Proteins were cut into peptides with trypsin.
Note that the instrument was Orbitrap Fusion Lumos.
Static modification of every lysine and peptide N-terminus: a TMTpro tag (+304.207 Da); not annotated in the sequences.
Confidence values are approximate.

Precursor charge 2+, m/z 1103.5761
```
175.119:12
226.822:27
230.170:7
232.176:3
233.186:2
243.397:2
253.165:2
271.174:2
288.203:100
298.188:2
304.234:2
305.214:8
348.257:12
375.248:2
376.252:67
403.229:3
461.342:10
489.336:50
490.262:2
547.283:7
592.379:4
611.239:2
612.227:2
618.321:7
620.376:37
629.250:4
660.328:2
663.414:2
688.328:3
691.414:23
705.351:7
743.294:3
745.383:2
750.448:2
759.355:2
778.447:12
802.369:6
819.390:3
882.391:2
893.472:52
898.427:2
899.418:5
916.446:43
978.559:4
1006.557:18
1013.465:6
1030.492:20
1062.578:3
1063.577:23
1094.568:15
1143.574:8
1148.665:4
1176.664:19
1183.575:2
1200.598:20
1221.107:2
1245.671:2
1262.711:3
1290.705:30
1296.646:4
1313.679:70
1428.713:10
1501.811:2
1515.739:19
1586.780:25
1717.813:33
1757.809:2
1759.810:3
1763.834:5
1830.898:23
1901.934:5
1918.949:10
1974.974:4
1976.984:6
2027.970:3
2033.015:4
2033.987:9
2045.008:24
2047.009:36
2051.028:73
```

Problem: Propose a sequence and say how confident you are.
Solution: {"AIMASDLGLNPNSAGSDIR": "almost certain"}

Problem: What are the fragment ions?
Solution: {"175.119": "y1+", "271.174": "y2-NH3+", "288.203": "y2+", "305.214": "cleaved tag", "348.257": "a1+", "376.252": "b1+", "403.229": "y3+", "461.342": "a2+", "489.336": "b2+", "490.262": "y4+", "547.283": "y5+", "592.379": "a3+", "618.321": "y6+", "620.376": "b3+", "663.414": "a4+", "688.328": "y7-NH3+", "691.414": "b4+", "705.351": "y7+", "750.448": "a5+", "778.447": "b5+", "802.369": "y8-NH3+", "819.390": "y8+", "893.472": "b6+", "899.418": "y9-NH3+", "916.446": "y9+", "978.559": "a7+", "1006.557": "b7+", "1013.465": "y10-NH3+", "1030.492": "y10+", "1063.577": "b8+", "1094.568": "parent-H2O++", "1143.574": "y11+", "1148.665": "a9+", "1176.664": "b9+", "1183.575": "y12-NH3+", "1200.598": "y12+", "1262.711": "a10+", "1290.705": "b10+", "1296.646": "y13-NH3+", "1313.679": "y13+", "1428.713": "y14+", "1501.811": "b12+", "1515.739": "y15+", "1586.780": "y16+", "1717.813": "y17+", "1830.898": "y18+", "1901.934": "b17-NH3+", "1918.949": "b17+"}

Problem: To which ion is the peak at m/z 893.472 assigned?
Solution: The peak at m/z 893.472 comes from b6+, that is, the first 6 residues (AIMASD), charge 1+.

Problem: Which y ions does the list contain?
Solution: y1, y2, y3, y4, y5, y6, y7, y8, y9, y10, y11, y12, y13, y14, y15, y16, y17 and y18.

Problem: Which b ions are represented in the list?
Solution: b1, b2, b3, b4, b5, b6, b7, b8, b9, b10, b12 and b17.